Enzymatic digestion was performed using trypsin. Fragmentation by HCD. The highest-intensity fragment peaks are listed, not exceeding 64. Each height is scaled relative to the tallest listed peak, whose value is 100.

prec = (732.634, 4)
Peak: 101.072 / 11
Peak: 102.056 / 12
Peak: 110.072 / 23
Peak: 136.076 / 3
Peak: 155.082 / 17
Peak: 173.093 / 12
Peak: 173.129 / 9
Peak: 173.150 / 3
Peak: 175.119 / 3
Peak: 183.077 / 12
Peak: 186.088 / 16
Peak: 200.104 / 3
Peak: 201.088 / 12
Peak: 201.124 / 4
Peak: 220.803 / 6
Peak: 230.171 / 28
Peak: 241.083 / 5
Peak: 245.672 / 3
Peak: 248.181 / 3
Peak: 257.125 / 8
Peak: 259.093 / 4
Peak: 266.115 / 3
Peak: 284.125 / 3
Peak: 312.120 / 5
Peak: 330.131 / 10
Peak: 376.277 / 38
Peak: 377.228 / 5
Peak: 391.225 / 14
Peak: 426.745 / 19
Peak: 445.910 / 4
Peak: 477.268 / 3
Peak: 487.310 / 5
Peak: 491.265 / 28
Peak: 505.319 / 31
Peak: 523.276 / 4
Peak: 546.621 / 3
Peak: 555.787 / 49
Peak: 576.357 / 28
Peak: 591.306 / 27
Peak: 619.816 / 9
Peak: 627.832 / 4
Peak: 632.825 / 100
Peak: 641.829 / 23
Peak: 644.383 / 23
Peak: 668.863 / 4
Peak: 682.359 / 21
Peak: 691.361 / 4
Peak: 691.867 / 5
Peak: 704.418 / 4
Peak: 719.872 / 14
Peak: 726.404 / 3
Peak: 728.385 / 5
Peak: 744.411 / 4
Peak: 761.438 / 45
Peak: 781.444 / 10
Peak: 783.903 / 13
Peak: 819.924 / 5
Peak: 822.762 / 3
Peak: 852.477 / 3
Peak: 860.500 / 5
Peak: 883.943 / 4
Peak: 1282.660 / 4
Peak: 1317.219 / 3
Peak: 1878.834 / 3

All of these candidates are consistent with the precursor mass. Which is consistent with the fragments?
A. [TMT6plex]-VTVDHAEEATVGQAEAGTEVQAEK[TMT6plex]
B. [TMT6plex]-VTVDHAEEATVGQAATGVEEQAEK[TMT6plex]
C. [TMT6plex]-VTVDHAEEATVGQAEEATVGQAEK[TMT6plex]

[TMT6plex]-VTVDHAEEATVGQAEEATVGQAEK[TMT6plex], option C.

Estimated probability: 99%
Annotation: 632.825 (b10-H2O++); 555.787 (b8++); 761.438 (y5); 376.277 (y1); 505.319 (y2); 491.265 (b7++); 230.171 (intact tag); 576.357 (y3); 591.306 (b9++); 641.829 (b10++); 110.072 (imm(H)); 644.383 (b4); 682.359 (b11-H2O++); 426.745 (b6++); 155.082 (internal AT-H2O); 186.088 (internal GQ); 719.872 (b12++); 391.225 (b5++); 783.903 (b13++); 173.093 (internal AT); 102.056 (imm(E)); 201.088 (internal AE); 183.077 (internal AE-H2O); 101.072 (imm(Q)); 781.444 (b5); 330.131 (internal AEE); 173.129 (internal TV-CO); 257.125 (internal GQA); 860.500 (y6); 312.120 (internal AEE-H2O); 241.083 (internal EE-H2O); 487.310 (y2-H2O); 691.867 (b11++ isotope); 259.093 (internal EE); 883.943 (b15++); 744.411 (y5-NH3); 691.361 (b11++); 704.418 (y4); 1282.660 (b10); 201.124 (internal TV); 200.104 (internal QA); 852.477 (b6)